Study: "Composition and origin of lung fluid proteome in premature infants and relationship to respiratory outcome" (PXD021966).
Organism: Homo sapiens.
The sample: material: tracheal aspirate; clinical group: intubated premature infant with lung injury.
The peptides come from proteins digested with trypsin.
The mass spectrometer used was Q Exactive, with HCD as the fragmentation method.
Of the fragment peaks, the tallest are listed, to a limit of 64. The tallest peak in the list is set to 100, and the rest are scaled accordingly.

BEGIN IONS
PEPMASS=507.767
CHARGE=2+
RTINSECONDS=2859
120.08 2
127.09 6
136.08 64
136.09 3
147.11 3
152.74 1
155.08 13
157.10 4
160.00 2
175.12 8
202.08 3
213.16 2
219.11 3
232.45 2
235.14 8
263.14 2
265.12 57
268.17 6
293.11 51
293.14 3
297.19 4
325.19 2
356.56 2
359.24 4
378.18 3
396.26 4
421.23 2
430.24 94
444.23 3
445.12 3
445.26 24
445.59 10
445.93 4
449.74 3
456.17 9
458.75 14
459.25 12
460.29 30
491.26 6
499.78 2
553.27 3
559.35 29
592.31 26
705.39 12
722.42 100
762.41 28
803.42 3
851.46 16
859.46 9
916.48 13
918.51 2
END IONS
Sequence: YEYVTAIR, almost certain, 99%
PTMs: none; Intensity explained: 55%; Backbone bonds with an ion: 6 of 7; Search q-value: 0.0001; Protein: Serotransferrin (TF, P02787); Taxon: Homo sapiens; Neutral mass: 1013.519 Da
What each peak is: 136.08 [immonium Y] | 175.12 [y1] | 235.14 [YV-CO internal] | 263.14 [YV internal] | 265.12 [a2] | 293.11 [b2] | 359.24 [y3] | 456.17 [b3] | 460.29 [y4] | 559.35 [y5] | 705.39 [y6-NH3] | 722.42 [y6] | 851.46 [y7]